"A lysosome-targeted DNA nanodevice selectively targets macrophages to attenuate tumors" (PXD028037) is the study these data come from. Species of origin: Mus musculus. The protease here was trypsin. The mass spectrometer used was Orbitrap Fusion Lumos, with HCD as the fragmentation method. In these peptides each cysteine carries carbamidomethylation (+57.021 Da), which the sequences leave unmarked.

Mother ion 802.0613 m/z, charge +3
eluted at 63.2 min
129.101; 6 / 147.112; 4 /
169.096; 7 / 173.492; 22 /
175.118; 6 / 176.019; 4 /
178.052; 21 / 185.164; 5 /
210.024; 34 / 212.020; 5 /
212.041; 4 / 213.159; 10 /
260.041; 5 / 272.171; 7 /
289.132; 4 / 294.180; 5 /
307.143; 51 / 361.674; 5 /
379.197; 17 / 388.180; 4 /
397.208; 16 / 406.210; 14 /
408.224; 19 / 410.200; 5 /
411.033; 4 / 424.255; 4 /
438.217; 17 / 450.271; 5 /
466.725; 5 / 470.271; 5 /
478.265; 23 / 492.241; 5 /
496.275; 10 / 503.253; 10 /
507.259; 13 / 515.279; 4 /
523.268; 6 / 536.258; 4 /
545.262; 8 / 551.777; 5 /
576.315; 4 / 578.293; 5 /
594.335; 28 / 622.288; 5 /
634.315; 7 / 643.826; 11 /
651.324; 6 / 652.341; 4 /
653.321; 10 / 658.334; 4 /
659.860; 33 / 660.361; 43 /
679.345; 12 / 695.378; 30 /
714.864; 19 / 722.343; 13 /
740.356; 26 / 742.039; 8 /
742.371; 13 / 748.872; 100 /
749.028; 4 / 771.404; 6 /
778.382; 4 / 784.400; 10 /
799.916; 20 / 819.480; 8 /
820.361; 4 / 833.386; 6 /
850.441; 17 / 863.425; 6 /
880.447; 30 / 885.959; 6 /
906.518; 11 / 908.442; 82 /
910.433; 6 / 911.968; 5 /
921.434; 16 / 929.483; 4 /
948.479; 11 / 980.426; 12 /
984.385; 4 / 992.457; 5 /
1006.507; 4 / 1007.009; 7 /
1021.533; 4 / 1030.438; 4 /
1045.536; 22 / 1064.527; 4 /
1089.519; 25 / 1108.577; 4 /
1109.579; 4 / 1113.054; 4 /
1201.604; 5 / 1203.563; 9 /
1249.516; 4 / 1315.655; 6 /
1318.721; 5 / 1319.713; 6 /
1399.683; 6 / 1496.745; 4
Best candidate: RCAPPASPAPPVNPATADAAGSGSGK
Probability correct: 99%
Other candidates: n/a
Calculated mass: 2403.1601 Da; Share of listed intensity explained: 39%; Cleavages seen: 15 of 25; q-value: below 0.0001; Residues the ladder does not order: R1-A3, T16-D18, G21-G25
Ion assignments: [(129.101, "y1-H2O+"), (147.112, "y1+"), (294.180, "PPV internal"), (361.674, "b7-H2O++"), (388.180, "b3+"), (408.224, "PPVN internal"), (410.200, "b8-H2O++"), (492.241, "y6+"), (503.253, "b10++"), (536.258, "y13-H2O++"), (545.262, "y13++"), (551.777, "b11++"), (576.315, "PAPPVN internal"), (634.315, "y8+"), (653.321, "b6+"), (658.334, "b13++"), (722.343, "b7-H2O+"), (740.356, "b7+"), (742.371, "b15++"), (748.872, "y17++"), (784.400, "y18++"), (880.447, "a9+"), (908.442, "b9+"), (911.968, "y21++"), (921.434, "y11+"), (992.457, "y12+"), (1089.519, "y13+"), (1201.604, "b12+"), (1203.563, "y14+"), (1315.655, "b13+"), (1399.683, "y16+"), (1496.745, "y17+")]
Probable second peptide in the scan: IVAPISDSPKPPPQR/2 at m/z 801.46, with y1+ 175.118, b2+ 213.159, y5+ 594.335, y7+ 819.480, y8+ 906.518, y10+ 1108.577, y12+ 1318.721